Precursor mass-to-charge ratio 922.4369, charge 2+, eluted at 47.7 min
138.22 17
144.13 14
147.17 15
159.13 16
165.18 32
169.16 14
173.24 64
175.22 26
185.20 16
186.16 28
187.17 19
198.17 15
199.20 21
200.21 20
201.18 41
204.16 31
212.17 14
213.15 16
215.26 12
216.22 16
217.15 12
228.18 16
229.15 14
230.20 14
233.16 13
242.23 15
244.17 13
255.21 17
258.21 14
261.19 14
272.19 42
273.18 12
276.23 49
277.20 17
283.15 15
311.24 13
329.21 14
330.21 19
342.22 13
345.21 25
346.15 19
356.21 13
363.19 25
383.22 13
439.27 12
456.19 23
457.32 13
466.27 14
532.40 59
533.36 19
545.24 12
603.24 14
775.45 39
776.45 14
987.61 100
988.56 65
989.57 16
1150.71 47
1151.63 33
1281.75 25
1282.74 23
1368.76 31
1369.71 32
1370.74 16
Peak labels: {"y1 +R": 175.22, "y2 +P": 272.19, "y4 +FL": 532.40, "y6 +QD": 775.45, "y8 +PD": 987.61, "y9 +Y": 1150.71, "y10 +M": 1281.75, "y11 +S": 1368.76, "b2 +SI": 201.18, "y2-17": 255.21, "b3-18": 330.21, "a2": 173.24, "y4+i": 533.36, "y6+i": 776.45, "y8+i": 988.56, "y9+i": 1151.63, "y10+i": 1282.74, "y11+i": 1369.71}
Match: SIFQSMYPDQDFLPR (99%)
Modified residues: none
Elemental formula: C84H122N20O25S
Monoisotopic mass: 1842.8611 Da
Error: -1.0 ppm
Share of listed intensity explained: 47%
Cleavages seen: 9 of 14
Protein: Rab proteins geranylgeranyltransferase component A (Rep, A0A7M6UEI9)
Taxon: Apis mellifera
Residues the ladder does not order: S1-I2, F3-Q4, P8-D9, Q10-D11, F12-L13

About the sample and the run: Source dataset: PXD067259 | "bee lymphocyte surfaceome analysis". The origin of the sample is Apis mellifera. Conditions of this sample: material: hemocytes; extract: cell-surface tryptic shaving peptides. The enzyme used for digestion was trypsin. Data were collected with HCD fragmentation on Orbitrap Exploris 240. Low-resolution MS/MS; allow 0.5 m/z on fragment masses.